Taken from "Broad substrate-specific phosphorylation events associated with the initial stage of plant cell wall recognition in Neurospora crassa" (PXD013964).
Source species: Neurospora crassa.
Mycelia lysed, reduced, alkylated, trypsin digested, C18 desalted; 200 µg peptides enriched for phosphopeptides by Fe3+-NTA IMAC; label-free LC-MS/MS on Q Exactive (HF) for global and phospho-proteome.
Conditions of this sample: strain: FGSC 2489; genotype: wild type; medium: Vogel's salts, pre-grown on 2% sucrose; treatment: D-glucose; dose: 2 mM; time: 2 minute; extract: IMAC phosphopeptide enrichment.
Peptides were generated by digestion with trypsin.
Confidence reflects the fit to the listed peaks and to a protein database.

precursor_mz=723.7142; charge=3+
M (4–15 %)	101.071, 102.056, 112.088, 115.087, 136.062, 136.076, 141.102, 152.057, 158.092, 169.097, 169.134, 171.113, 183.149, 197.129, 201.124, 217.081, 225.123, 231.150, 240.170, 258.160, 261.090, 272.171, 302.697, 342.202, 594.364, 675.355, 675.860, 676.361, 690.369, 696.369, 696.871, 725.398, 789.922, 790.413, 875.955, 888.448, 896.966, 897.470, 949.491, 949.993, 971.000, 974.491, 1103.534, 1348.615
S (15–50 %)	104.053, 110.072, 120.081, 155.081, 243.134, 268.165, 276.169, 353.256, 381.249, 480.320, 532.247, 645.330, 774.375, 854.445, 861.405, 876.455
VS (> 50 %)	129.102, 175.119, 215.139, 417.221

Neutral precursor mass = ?
Applying (m/z − 1.00728) × 3 yields 2168.121 Da.

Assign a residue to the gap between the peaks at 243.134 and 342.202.
The gap amounts to 99.068; the matching residue is valine (V) at residue mass 99.068.

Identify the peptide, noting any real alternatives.
EIVPGLIVGGMELSEIDGANR (0.99)

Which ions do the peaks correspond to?
417.221 [y4]; 215.139 [a2]; 175.119 [y1]; 243.134 [b2]; 268.165 [internal PGL]; 861.405 [y8]; 532.247 [y5]; 381.249 [internal PGLI]; 645.330 [y6]; 774.375 [y7]; 480.320 [internal PGLIV]; 104.053 [Imm-M]; 102.056 [a1]; 974.491 [y9]; 112.088 [Imm-R-17]; 225.123 [b2-18]; 1348.615 [y13]; 342.202 [b3]; 158.092 [y1-17]; 1103.534 [y10]

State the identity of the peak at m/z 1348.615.
The ion y13 accounts for m/z 1348.615: the last 13 residues (GGMELSEIDGANR), charge 1+.

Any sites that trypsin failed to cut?
No missed sites.

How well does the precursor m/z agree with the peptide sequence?
The m/z should be 723.7122 in theory, so the error is +2.8 ppm.

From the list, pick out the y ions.
y1, y4, y5, y6, y7, y8, y9, y10 and y13.